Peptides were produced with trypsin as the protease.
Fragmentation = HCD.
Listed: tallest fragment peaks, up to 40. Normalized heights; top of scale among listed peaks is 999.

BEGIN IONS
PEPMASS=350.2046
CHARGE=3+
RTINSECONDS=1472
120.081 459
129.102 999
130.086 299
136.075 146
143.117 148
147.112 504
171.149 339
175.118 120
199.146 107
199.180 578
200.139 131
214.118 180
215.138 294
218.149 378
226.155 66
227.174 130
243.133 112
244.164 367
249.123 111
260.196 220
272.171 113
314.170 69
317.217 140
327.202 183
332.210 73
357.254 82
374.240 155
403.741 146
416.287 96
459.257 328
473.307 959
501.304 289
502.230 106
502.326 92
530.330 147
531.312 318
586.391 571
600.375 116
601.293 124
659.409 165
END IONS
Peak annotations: y1 (147.11); y2 (218.15); y3 (317.22); y4 (416.29); y5 (531.31); y6 (659.41); y7²⁺ (403.74); b2 (243.13); y1-H2O (129.10); y1-NH3 (130.09); y2-H2O (200.14); y8-H2O²⁺ (459.26); a2 (215.14); internal DVV (314.17); immonium F (120.08)
Best candidate: LEFKDVVAK
Assignment confidence: 0.99
Chemical formula: C49H81N11O14; Error: -4.3 ppm; Share of listed intensity explained: 45%; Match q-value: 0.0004; Cleavage: one end was not made by the enzyme; Residues whose order the peaks leave open: L1-E2